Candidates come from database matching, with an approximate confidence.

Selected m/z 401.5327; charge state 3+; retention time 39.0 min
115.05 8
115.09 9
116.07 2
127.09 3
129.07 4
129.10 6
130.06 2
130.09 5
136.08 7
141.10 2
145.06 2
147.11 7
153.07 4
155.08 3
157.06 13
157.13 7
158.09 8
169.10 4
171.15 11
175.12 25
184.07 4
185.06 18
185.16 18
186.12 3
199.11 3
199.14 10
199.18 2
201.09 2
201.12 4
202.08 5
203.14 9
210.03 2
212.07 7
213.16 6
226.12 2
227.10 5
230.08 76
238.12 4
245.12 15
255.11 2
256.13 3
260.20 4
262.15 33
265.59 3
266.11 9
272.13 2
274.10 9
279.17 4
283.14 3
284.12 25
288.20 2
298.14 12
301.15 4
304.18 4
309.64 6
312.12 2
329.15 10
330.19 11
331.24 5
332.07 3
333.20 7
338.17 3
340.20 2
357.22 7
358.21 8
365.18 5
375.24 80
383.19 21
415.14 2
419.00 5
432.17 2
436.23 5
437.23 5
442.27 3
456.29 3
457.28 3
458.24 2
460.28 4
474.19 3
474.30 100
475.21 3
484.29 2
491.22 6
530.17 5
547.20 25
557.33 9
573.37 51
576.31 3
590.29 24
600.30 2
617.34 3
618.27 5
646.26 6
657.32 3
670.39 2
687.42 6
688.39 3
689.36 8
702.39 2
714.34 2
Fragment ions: {"129.10": "y1-H2O", "130.09": "y1-NH3", "147.11": "y1", "260.20": "y2", "265.59": "b4-NH3(2+)", "274.10": "b4(2+)", "279.17": "y5(2+)", "331.24": "y3", "415.14": "b3-NH3", "432.17": "b3", "442.27": "y4-H2O", "460.28": "y4", "530.17": "b4-NH3", "547.20": "b4", "557.33": "y5", "618.27": "a5", "646.26": "b5"}
Peptide matches: {"C[+57.0215]DRDVPEALK": "90%"}
Chemical formula: C49H83N15O18S
Calculated mass: 1201.5761 Da
Precursor mass error: +0.1 ppm
Intensity explained: 11%
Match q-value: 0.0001
Residues the ladder does not order: C1-R3

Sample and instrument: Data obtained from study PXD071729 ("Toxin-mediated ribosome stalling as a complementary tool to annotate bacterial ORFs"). Sample from Mycobacterium tuberculosis H37Rv. Proteins were digested with trypsin. The instrument was Orbitrap Eclipse.